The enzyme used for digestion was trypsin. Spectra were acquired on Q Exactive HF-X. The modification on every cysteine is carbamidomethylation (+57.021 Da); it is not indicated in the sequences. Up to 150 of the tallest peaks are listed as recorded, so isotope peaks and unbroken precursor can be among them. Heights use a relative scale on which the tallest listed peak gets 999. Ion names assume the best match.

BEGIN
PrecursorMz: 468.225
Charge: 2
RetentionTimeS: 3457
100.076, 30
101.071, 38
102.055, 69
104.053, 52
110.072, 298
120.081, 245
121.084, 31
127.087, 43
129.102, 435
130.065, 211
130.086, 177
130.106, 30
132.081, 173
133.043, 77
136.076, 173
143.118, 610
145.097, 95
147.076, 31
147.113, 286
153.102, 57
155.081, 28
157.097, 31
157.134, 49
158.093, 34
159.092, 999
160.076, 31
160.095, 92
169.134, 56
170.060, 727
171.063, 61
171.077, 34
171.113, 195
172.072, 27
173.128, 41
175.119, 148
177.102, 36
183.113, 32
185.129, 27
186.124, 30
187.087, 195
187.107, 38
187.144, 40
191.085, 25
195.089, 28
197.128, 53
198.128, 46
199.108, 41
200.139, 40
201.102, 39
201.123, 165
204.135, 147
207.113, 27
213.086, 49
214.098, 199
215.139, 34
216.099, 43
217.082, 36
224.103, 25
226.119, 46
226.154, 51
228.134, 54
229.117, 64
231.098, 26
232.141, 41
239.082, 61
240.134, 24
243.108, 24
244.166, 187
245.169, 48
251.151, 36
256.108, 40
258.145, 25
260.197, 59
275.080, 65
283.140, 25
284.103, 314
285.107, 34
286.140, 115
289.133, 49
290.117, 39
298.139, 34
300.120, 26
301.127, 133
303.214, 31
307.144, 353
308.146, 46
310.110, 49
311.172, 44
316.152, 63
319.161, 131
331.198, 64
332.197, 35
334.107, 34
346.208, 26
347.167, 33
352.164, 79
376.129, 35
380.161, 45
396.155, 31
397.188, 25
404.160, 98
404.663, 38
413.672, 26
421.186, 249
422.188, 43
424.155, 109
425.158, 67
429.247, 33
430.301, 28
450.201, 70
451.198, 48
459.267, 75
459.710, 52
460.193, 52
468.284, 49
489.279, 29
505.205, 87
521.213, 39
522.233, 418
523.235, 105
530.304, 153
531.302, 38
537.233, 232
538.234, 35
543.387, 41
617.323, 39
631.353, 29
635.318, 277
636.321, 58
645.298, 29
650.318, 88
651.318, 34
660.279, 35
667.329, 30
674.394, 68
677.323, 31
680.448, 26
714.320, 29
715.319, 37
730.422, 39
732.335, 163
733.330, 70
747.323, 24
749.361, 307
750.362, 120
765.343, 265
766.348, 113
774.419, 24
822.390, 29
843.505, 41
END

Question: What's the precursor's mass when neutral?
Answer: 934.435 Da, which is the difference m/z − 1.00728 multiplied by 2.

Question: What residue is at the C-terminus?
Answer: Lysine [K].

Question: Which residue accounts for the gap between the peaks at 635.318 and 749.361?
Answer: The residue matching the gap of 114.043 is asparagine (N), residue mass 114.043.

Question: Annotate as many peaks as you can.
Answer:
| m/z | ion |
|---|---|
| 147.113 | y1 |
| 307.144 | y2 |
| 421.186 | y3 |
| 522.233 | y4 |
| 635.318 | y5 |
| 749.361 | y6 |
| 301.127 | b2 |
| 129.102 | y1-H2O |
| 130.086 | y1-NH3 |
| 289.133 | y2-H2O |
| 290.117 | y2-NH3 |
| 404.160 | y3-NH3 |
| 505.205 | y4-NH3 |
| 732.335 | y6-NH3 |
| 284.103 | b2-NH3 |
| 397.188 | b3-NH3 |
| 459.710 | parent-NH3++ |
| 376.129 | internal TNC |
| 133.043 | Imm-C(cam) |
| 159.092 | Imm-W |
| 130.106 | y1-H2O M+1 |
| 160.095 | Imm-W M+1 |
| 285.107 | b2-NH3 M+1 |
| 308.146 | y2 M+1 |
| 422.188 | y3 M+1 |
| 523.235 | y4 M+1 |
| 636.321 | y5 M+1 |
| 750.362 | y6 M+1 |

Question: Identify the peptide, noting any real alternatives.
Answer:
#1 WNLTNCK (99%)

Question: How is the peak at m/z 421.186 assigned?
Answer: The identity of the m/z 421.186 peak is y3: the last 3 residues (NCK), charge 1+.

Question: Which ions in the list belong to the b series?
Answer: b2.